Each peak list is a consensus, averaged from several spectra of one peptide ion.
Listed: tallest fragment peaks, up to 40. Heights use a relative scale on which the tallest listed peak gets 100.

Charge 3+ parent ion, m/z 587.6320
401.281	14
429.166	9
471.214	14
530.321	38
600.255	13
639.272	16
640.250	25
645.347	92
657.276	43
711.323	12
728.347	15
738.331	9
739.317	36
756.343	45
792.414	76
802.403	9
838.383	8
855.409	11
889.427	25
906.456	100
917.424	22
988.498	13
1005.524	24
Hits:
#1 VENQEGVVNFDEILR [0.99]
PTMs: none; Chemical formula: C76H121N21O27; Calculated monoisotopic mass: 1759.8741 Da; Order not fixed by the main ion series: V1-Q4, I13-R15
Peak labels: y3+ at 401.281, int. NQEG at 429.166, b4+ at 471.214, y4+ at 530.321, b5+ at 600.255, b6-NH3+ at 640.250, y5+ at 645.347, b6+ at 657.276, a7+ at 728.347, b7-H2O+ at 738.331, b7-NH3+ at 739.317, b7+ at 756.343, y6+ at 792.414, b8-NH3+ at 838.383, b8+ at 855.409, y7-NH3+ at 889.427, y7+ at 906.456, y8-NH3+ at 988.498, y8+ at 1005.524

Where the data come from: The analysed material came from Zea mays. The peptide ions were fragmented by CID.